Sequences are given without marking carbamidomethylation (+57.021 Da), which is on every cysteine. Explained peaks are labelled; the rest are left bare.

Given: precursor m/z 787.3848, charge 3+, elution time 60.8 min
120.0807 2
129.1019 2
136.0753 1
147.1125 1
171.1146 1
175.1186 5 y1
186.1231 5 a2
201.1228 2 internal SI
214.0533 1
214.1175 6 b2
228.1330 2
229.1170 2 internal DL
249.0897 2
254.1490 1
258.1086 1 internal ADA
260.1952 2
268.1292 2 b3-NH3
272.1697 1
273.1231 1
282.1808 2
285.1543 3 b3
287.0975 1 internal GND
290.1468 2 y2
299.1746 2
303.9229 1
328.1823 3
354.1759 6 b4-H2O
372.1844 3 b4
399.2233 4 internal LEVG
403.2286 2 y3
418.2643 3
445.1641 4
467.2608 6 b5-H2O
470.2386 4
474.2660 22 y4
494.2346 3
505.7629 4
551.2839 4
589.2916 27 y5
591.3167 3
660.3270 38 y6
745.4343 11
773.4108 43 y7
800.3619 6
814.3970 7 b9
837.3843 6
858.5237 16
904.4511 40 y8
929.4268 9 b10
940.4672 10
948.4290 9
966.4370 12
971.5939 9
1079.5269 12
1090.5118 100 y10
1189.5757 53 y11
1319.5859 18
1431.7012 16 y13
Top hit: NVASISAGNDLEVGEMIADAIDR (0.99)
PTMs: none
Molecular formula: C97H162N28O38S
Explained intensity: 72%
Backbone bonds with an ion: 15 of 22
From protein: Uncharacterized protein (PPAR00522_LOCUS17407, A0A7S0VAL2)
Position in protein: 170-192
Precursor neutral mass: 2359.133 Da
Order not shown by the fragments: N1-V2, I5-N9, L11-E12, G14-E15

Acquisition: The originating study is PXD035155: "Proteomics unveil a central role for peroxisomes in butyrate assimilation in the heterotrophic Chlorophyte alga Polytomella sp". The sample is from Polytomella sp. SAG 198.80. The sample: strain: SAG 198.80; material: cells; medium: HBP medium with butyrate (1 gC/L); time: exponential growth phase. The proteins were cleaved with trypsin. Instrument of acquisition: Q Exactive HF.